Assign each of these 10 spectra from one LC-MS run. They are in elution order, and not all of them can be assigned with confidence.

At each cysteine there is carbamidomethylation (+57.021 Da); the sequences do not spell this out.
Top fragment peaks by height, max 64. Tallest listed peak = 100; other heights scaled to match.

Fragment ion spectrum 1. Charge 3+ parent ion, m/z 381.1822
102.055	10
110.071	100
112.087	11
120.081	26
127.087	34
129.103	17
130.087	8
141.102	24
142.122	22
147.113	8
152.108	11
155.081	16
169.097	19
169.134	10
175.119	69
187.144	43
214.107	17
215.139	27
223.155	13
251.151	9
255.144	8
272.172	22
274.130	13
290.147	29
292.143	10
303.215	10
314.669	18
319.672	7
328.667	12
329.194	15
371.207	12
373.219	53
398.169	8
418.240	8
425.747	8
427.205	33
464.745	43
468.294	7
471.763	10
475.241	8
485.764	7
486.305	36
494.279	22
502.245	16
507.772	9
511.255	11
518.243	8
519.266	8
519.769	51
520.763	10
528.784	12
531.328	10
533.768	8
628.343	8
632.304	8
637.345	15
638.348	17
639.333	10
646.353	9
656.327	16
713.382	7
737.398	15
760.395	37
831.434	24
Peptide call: M[Oxidation]YLDANDRK (confidence 80%); KM[Oxidation]YLDANDR (confidence 10%)
Fragment matches (best match): 112.087 (imm R-NH3); 129.103 (y1-H2O); 130.087 (y1-NH3); 147.113 (y1); 152.108 (y2++); 303.215 (y2); 418.240 (y3); 831.434 (y7)
Probable second peptide in the scan: GPHINHLTPR (3+, m/z 381.21): 155.081 (b2); 175.119 (y1); 272.172 (y2); 292.143 (b3); 373.219 (y3); 486.305 (y4); 519.266 (b5); 656.327 (b6)

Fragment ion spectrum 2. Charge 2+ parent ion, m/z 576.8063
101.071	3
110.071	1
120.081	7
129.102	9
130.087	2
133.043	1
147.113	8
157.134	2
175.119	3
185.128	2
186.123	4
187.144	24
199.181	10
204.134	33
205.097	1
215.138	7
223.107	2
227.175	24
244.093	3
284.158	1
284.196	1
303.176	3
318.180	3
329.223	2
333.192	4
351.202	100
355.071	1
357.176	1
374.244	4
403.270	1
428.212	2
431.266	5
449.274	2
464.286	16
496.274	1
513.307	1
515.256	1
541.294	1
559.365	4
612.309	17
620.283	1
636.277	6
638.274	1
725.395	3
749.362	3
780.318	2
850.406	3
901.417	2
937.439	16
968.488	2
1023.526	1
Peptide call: ALDQLPPDQR (confidence 90%)
Monoisotopic mass: 1151.5935 Da
Mass error: +4.0 ppm
Fragment matches: 101.071 (imm Q); 157.134 (a2); 175.119 (y1); 185.128 (b2); 303.176 (y2); 428.212 (b4); 515.256 (y4); 541.294 (b5); 612.309 (y5); 725.395 (y6); 968.488 (y8)
Probable second peptide in the scan: TLSTISNEMR (2+, m/z 576.29): 215.138 (b2); 636.277 (y5); 749.362 (y6); 850.406 (y7); 937.439 (y8)

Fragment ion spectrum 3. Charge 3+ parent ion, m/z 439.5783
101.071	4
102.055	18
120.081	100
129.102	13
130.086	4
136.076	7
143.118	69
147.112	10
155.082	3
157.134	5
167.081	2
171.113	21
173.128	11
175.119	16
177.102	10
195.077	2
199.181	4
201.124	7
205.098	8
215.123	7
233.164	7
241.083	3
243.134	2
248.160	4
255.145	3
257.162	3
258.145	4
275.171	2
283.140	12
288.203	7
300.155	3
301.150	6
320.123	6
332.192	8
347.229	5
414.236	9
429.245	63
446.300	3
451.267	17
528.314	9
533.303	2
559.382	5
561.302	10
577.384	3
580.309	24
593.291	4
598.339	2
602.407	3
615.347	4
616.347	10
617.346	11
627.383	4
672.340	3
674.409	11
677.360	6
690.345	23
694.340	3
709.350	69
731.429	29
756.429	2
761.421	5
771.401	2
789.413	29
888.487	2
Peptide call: KGDLFEVVPGQK (confidence 99%)
Monoisotopic mass: 1315.7136 Da
Mass error: -0.4 ppm
Fragment matches: 101.071 (imm Q); 102.055 (imm E); 120.081 (imm F); 129.102 (y1-H2O); 130.086 (y1-NH3); 147.112 (y1); 155.082 (internal-PG); 257.162 (y2-H2O); 258.145 (y2-NH3); 275.171 (y2); 283.140 (b3-H2O); 301.150 (b3); 332.192 (y3); 414.236 (b4); 429.245 (y4); 528.314 (y5); 561.302 (b5); 627.383 (y6); 672.340 (b6-H2O); 690.345 (b6); 756.429 (y7); 761.421 (a7); 771.401 (b7-H2O); 789.413 (b7); 888.487 (b8)
Probable second peptide in the scan: FGDLVVTK (2+, m/z 439.75): 205.098 (b2); 248.160 (y2); 320.123 (b3); 347.229 (y3); 446.300 (y4); 559.382 (y5); 674.409 (y6); 731.429 (y7)

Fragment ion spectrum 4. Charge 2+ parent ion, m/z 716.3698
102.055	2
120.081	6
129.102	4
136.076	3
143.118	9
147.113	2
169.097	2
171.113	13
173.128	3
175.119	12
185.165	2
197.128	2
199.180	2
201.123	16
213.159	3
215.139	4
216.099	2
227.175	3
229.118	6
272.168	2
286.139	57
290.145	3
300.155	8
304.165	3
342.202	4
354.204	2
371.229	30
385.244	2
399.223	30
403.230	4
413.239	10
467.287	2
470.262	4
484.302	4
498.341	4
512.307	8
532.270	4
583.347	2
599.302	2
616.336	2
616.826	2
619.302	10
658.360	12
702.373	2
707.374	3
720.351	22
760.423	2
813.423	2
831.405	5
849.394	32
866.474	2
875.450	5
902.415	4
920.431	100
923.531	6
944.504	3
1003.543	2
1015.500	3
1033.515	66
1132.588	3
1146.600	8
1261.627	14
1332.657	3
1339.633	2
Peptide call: VADIIAETSEIDR (confidence 99%)
Monoisotopic mass: 1430.7253 Da
Mass error: -0.2 ppm
Fragment matches: 102.055 (imm E); 143.118 (a2); 171.113 (b2); 175.119 (y1); 199.180 (internal-II-CO); 201.123 (internal-DI-CO); 227.175 (internal-II); 229.118 (internal-DI); 286.139 (b3); 290.145 (y2); 300.155 (internal-ADI); 342.202 (internal-DII); 371.229 (a4); 399.223 (b4); 403.230 (y3); 413.239 (internal-ADII); 512.307 (b5); 532.270 (y4); 583.347 (b6); 619.302 (y5); 720.351 (y6); 849.394 (y7); 902.415 (y8-H2O); 920.431 (y8); 1015.500 (y9-H2O); 1033.515 (y9); 1146.600 (y10); 1261.627 (y11); 1332.657 (y12)

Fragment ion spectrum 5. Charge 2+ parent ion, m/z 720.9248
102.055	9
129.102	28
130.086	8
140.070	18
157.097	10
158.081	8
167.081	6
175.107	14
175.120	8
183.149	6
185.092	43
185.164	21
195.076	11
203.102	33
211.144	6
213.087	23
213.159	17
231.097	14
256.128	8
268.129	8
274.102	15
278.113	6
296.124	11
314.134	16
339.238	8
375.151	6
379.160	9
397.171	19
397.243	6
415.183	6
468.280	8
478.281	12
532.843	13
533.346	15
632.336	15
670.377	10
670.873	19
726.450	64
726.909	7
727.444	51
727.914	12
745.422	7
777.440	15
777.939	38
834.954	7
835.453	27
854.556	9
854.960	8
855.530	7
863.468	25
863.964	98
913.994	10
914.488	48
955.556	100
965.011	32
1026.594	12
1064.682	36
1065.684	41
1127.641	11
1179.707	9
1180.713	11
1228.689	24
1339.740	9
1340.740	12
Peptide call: IVTTAPLIGEAISR (confidence 99%)
Monoisotopic mass: 1439.8348 Da
Mass error: +0.2 ppm
Fragment matches: 102.055 (imm E); 175.120 (y1); 185.164 (a2); 213.159 (b2); 397.243 (b4-H2O); 468.280 (b5-H2O); 478.281 (y9++); 632.336 (y6); 745.422 (y7); 955.556 (y9); 1026.594 (y10); 1127.641 (y11); 1179.707 (b12); 1180.713 (b12 isotope); 1228.689 (y12)

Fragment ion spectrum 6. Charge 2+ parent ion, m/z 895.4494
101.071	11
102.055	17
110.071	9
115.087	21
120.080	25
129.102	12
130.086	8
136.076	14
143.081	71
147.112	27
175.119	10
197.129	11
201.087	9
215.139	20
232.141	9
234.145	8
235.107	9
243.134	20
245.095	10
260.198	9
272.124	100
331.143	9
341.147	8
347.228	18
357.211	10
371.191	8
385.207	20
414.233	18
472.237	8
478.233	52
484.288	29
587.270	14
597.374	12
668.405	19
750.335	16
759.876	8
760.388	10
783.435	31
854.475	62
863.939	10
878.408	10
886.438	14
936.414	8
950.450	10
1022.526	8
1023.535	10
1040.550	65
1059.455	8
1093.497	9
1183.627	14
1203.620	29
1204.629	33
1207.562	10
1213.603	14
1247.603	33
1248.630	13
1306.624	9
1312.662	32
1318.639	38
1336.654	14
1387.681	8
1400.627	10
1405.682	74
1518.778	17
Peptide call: AAELSDYWADALHSLK (confidence 90%)
Monoisotopic mass: 1788.8683 Da
Mass error: +8.9 ppm
Fragment matches: 102.055 (imm E); 110.071 (imm H); 115.087 (a2); 129.102 (y1-H2O); 130.086 (y1-NH3); 136.076 (imm Y); 143.081 (b2); 147.112 (y1); 201.087 (internal-AE); 215.139 (internal-EL-CO); 243.134 (internal-EL); 260.198 (y2); 272.124 (b3); 347.228 (y3); 357.211 (a4); 371.191 (internal-ADAL); 385.207 (b4); 472.237 (b5); 484.288 (y4); 587.270 (b6); 597.374 (y5); 668.405 (y6); 750.335 (b7); 759.876 (y13++); 783.435 (y7); 854.475 (y8); 886.438 (prec-H2O++); 936.414 (b8); 1022.526 (y9-H2O); 1023.535 (y9-NH3); 1040.550 (y9); 1203.620 (y10); 1204.629 (y10 isotope); 1318.639 (y11); 1387.681 (y12-H2O); 1405.682 (y12); 1518.778 (y13)

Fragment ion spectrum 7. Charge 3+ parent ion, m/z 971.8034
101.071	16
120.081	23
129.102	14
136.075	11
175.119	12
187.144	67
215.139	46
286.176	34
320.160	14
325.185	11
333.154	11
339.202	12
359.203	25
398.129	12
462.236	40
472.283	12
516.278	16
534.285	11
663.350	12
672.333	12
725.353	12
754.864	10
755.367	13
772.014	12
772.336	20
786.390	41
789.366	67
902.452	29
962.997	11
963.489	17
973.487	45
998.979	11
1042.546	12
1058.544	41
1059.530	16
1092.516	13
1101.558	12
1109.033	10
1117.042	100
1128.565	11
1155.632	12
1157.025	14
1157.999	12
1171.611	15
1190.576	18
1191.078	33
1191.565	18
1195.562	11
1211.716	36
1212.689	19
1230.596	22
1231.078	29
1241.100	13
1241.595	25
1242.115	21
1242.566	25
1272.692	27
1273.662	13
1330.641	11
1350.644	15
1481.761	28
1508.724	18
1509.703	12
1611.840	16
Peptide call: TIAFTFPGQGSQAVGMGKDLAENFAEAR (confidence 90%)
Monoisotopic mass: 2912.4127 Da
Mass error: -8.3 ppm
Fragment matches: 101.071 (imm Q); 120.081 (imm F); 175.119 (y1); 187.144 (a2); 215.139 (b2); 286.176 (b3); 320.160 (internal-AFT); 516.278 (b5-H2O); 534.285 (b5); 663.350 (b6-H2O); 754.864 (y14++); 755.367 (y14++ isotope); 963.489 (b9); 1117.042 (y22++); 1190.576 (y23++); 1191.078 (y23++ isotope); 1241.100 (y24++); 1241.595 (y24++ isotope); 1508.724 (y14)
Probable second peptide in the scan: FGQPEITLGVIPGMGGSQR (2+, m/z 972.50): 333.154 (b3); 672.333 (b6); 789.366 (y8); 902.452 (y9); 1058.544 (y11)

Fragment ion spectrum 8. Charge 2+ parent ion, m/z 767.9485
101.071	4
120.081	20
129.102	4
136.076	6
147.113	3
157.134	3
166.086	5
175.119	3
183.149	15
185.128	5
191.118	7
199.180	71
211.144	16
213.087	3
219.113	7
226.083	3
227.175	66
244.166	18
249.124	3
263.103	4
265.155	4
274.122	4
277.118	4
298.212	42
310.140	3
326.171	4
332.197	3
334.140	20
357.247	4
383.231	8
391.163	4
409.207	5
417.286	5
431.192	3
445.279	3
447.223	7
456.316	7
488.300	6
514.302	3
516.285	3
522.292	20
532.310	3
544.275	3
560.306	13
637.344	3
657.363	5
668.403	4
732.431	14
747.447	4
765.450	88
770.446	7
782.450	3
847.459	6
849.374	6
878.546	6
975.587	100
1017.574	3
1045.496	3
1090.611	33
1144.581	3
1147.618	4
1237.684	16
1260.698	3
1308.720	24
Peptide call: LIAFDPLPPDVLPK (confidence 50%); LIAFDPIPPDVLPK (confidence 50%)
Fragment matches (best match): 120.081 (imm F); 129.102 (y1-H2O); 147.113 (y1); 157.134 (internal-IA-CO); 183.149 (internal-PL-CO); 185.128 (internal-IA); 191.118 (internal-AF-CO); 199.180 (a2); 211.144 (internal-PL); 213.087 (internal-DP); 219.113 (internal-AF); 227.175 (b2); 244.166 (y2); 263.103 (internal-FD); 298.212 (b3); 310.140 (internal-PPD); 326.171 (internal-DPL); 332.197 (internal-IAF); 334.140 (internal-AFD); 357.247 (y3); 383.231 (y7++); 409.207 (internal-PPDV); 417.286 (a4); 431.192 (internal-AFDP); 445.279 (b4); 447.223 (internal-IAFD); 456.316 (y4); 488.300 (y9++); 522.292 (internal-PPDVL); 532.310 (a5); 560.306 (b5); 657.363 (b6); 668.403 (y6); 747.447 (y7-H2O); 765.450 (y7); 770.446 (b7); 878.546 (y8); 975.587 (y9); 1090.611 (y10); 1237.684 (y11); 1308.720 (y12)

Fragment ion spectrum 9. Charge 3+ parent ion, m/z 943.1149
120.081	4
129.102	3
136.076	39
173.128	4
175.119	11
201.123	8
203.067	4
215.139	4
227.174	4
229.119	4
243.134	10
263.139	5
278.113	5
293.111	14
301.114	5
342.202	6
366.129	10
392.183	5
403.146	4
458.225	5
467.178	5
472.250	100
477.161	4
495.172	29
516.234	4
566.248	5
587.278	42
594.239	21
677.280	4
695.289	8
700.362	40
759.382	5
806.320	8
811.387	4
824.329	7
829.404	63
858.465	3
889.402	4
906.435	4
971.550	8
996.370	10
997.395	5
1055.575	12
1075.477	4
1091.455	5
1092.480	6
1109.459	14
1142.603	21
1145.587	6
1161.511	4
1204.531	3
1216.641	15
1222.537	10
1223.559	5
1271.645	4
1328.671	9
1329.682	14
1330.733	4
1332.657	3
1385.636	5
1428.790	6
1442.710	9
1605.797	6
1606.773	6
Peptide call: SDYEVTEGDILYNGESILELDPAER (confidence 99%)
Monoisotopic mass: 2826.3083 Da
Mass error: +5.1 ppm
Fragment matches: 136.076 (imm Y); 173.128 (internal-VT-CO); 175.119 (y1); 201.123 (internal-VT); 203.067 (b2); 215.139 (internal-LE-CO); 227.174 (internal-IL); 229.119 (internal-EV); 243.134 (internal-LE); 278.113 (internal-YN); 293.111 (internal-YE); 301.114 (internal-NGE); 342.202 (internal-DIL); 366.129 (b3); 392.183 (internal-YEV); 403.146 (internal-TEGD); 467.178 (a4); 472.250 (y4); 477.161 (b4-H2O); 495.172 (b4); 566.248 (a5); 587.278 (y5); 594.239 (b5); 677.280 (b6-H2O); 695.289 (b6); 700.362 (y6); 806.320 (b7-H2O); 811.387 (y7-H2O); 824.329 (b7); 829.404 (y7); 996.370 (b9); 1055.575 (y9); 1091.455 (b10-H2O); 1109.459 (b10); 1142.603 (y10); 1204.531 (b11-H2O); 1222.537 (b11); 1271.645 (y11); 1328.671 (y12); 1442.710 (y13)

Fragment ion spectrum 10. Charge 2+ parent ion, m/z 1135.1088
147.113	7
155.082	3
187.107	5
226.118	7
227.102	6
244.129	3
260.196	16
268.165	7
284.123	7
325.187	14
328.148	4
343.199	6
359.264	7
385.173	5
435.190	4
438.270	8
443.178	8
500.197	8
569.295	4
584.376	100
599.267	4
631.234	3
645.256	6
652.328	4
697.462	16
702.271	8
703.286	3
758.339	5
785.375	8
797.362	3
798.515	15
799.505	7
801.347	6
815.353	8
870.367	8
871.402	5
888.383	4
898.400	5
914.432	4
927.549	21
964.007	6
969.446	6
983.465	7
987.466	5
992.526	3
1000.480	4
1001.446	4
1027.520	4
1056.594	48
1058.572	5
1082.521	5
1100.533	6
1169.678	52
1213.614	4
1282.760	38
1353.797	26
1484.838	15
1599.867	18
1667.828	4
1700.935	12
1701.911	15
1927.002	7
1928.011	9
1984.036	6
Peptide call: VSVGPETDMALLEETLPQVLK (confidence 99%)
Monoisotopic mass: 2268.1923 Da
Mass error: +4.7 ppm
Protein's organism: Rhizobium johnstonii
Fragment matches: 147.113 (y1); 155.082 (internal-GP); 187.107 (b2); 226.118 (internal-PQ); 227.102 (internal-PE); 244.129 (internal-SVG); 260.196 (y2); 268.165 (b3-H2O); 284.123 (internal-GPE); 325.187 (b4-H2O); 328.148 (internal-PET); 343.199 (b4); 359.264 (y3); 385.173 (internal-GPET); 438.270 (internal-LPQV); 443.178 (internal-PETD); 569.295 (b6); 584.376 (y5); 645.256 (internal-PETDMA); 652.328 (b7-H2O); 697.462 (y6); 785.375 (b8); 798.515 (y7); 898.400 (b9-H2O); 927.549 (y8); 964.007 (y17++); 969.446 (b10-H2O); 992.526 (y18++); 1056.594 (y9); 1082.521 (b11-H2O); 1100.533 (b11); 1169.678 (y10); 1213.614 (b12); 1282.760 (y11); 1353.797 (y12); 1484.838 (y13); 1599.867 (y14); 1667.828 (b16-H2O); 1700.935 (y15); 1927.002 (y17); 1928.011 (y17 isotope); 1984.036 (y18)

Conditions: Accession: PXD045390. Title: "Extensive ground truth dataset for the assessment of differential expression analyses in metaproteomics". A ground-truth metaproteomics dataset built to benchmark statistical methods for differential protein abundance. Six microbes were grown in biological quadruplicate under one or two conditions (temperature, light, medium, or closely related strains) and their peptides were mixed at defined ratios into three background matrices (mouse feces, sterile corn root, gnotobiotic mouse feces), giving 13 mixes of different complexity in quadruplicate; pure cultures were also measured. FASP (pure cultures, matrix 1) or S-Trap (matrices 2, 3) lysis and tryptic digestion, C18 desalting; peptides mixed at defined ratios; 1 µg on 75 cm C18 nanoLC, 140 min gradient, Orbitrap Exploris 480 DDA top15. The enzyme used for digestion was trypsin. Note that the data were acquired on Orbitrap Exploris 480 with HCD fragmentation.